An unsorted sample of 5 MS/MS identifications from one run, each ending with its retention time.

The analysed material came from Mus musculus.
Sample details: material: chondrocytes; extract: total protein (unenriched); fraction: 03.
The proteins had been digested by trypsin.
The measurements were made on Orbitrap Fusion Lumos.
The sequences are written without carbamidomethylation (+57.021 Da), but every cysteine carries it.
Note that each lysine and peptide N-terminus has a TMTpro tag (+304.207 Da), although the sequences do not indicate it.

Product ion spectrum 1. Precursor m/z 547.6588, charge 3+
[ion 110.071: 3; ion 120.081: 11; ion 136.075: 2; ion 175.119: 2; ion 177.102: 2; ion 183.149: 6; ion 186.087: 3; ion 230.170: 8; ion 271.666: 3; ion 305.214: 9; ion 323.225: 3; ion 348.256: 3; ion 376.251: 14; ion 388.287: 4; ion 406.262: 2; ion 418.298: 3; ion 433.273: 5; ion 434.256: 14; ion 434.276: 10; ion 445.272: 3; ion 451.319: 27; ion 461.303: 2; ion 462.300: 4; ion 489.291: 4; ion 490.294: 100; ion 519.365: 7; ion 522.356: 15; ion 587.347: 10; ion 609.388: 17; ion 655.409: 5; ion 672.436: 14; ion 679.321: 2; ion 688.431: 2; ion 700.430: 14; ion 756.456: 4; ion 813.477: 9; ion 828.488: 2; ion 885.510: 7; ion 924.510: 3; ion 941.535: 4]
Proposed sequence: ANPIQGFSAK [confident]
What each peak is: imm(F) = 120.081, int(QG) = 186.087, tag ion = 305.214, a1 = 348.256, b1 = 376.251, y1 = 451.319, a2 = 462.300, b2 = 490.294, y2 = 522.356, b3 = 587.347, y3 = 609.388, a4 = 672.436, b4 = 700.430, y4 = 756.456, y5 = 813.477, b5 = 828.488, b6 = 885.510, y6-NH3 = 924.510, y6 = 941.535
Eluted at 77.1 min

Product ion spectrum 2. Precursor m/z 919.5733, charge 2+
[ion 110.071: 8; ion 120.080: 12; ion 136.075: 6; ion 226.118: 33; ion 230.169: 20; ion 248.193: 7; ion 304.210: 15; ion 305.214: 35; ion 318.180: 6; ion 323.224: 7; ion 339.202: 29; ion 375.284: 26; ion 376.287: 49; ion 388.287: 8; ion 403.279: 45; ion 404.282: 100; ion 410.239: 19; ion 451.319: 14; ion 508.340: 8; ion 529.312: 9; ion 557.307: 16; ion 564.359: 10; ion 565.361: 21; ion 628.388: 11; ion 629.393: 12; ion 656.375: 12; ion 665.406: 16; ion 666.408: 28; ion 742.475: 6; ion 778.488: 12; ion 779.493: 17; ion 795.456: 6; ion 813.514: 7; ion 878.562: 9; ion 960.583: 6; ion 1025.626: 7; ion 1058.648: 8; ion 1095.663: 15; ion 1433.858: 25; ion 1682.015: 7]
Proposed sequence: VPQIAFVITGGK [confident]
What each peak is: imm(F) = 120.080, int(PQ) = 226.118, tag ion = 305.214, int(AFV) = 318.180, int(PQI) = 339.202, a1 = 376.287, b1 = 404.282, int(PQIA) = 410.239, y1 = 451.319, y2 = 508.340, int(PQIAF) = 557.307, y3 = 565.361, b3 = 629.393, int(PQIAFV) = 656.375, y4 = 666.408, b4 = 742.475, y5 = 779.493, b5 = 813.514, y6 = 878.562, b6 = 960.583, y7 = 1025.626
Eluted at 114.0 min

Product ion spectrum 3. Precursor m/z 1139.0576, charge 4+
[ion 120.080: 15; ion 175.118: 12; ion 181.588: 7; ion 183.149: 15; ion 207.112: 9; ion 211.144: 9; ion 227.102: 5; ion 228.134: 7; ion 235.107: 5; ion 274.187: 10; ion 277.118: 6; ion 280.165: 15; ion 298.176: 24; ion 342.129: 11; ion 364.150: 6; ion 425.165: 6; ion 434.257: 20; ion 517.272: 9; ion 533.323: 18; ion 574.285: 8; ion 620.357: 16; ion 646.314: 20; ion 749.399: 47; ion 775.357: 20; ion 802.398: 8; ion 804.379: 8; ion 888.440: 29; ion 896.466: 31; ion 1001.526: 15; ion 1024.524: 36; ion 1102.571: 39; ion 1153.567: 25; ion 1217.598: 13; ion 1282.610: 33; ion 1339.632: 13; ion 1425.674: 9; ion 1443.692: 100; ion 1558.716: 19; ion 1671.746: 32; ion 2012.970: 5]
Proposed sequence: EVSEFQEEGM(+15.99)NAINLPLSPISFELDPEDTLLEENEVR [confident]
What each peak is: imm(F) = 120.080, y1 = 175.118, int(LP-CO) = 183.149, int(SF-CO) = 207.112, int(LP) = 211.144, int(PE) = 227.102, int(IN) = 228.134, int(SF) = 235.107, y2 = 274.187, int(EF) = 277.118, int(PLS-H2O) = 280.165, int(PLS) = 298.176, int(DPE) = 342.129, int(SEF) = 364.150, b1 = 434.257, y4 = 517.272, b2 = 533.323, int(PISFE) = 574.285, b3 = 620.357, y5 = 646.314, b4 = 749.399, y6 = 775.357, y7 = 888.440, b5 = 896.466, y8 = 1001.526, b6 = 1024.524, y9 = 1102.571, b7 = 1153.567, y10 = 1217.598, b8 = 1282.610, b9 = 1339.632, y12-H2O = 1425.674, y12 = 1443.692, y13 = 1558.716, b12 = 1671.746
Eluted at 127.2 min

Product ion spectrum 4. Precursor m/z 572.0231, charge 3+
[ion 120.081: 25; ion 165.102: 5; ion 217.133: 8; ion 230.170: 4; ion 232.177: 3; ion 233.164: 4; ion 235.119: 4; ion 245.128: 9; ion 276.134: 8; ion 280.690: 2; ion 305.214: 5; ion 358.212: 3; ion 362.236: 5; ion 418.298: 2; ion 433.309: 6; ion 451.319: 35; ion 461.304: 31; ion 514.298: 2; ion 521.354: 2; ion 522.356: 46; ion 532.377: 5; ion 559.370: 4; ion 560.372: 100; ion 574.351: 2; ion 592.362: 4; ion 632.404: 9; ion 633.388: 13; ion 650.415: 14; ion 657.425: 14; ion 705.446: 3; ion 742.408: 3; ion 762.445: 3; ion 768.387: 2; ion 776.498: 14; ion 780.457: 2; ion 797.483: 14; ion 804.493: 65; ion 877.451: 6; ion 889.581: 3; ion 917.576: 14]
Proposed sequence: GVVPFIFQAK [confident]
What each peak is: imm(F) = 120.081, int(PF-CO) = 217.133, int(PF) = 245.128, int(FQ) = 276.134, tag ion = 305.214, int(PFI) = 358.212, b1 = 362.236, a2 = 433.309, y1 = 451.319, b2 = 461.304, y2 = 522.356, a3 = 532.377, b3 = 560.372, y3-H2O = 632.404, y3-NH3 = 633.388, y3 = 650.415, b4 = 657.425, a5 = 776.498, y4-NH3 = 780.457, y4 = 797.483, b5 = 804.493, a6 = 889.581, b6 = 917.576
Eluted at 111.8 min

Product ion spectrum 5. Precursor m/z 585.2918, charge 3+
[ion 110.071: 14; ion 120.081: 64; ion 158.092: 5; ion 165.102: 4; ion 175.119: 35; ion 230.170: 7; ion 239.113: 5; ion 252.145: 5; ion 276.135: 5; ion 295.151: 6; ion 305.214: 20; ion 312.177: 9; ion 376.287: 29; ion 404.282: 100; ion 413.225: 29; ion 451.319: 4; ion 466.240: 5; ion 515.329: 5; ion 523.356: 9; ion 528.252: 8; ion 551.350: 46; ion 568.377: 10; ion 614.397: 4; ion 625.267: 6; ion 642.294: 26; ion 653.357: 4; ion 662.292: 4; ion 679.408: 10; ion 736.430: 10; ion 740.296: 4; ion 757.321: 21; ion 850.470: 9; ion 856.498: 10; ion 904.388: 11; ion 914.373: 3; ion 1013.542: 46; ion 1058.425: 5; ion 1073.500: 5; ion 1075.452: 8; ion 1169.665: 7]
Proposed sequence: VFQGNFDNDTHR [confident]
What each peak is: imm(H) = 110.071, imm(F) = 120.081, y1-NH3 = 158.092, y1 = 175.119, int(TH) = 239.113, int(FQ) = 276.135, y2-NH3 = 295.151, tag ion = 305.214, y2 = 312.177, a1 = 376.287, b1 = 404.282, y3 = 413.225, a2 = 523.356, y4 = 528.252, b2 = 551.350, y5-NH3 = 625.267, y5 = 642.294, b3 = 679.408, b4 = 736.430, y6-NH3 = 740.296, y6 = 757.321, b5 = 850.470, y7 = 904.388, y9-NH3 = 1058.425, y9 = 1075.452
Eluted at 59.9 min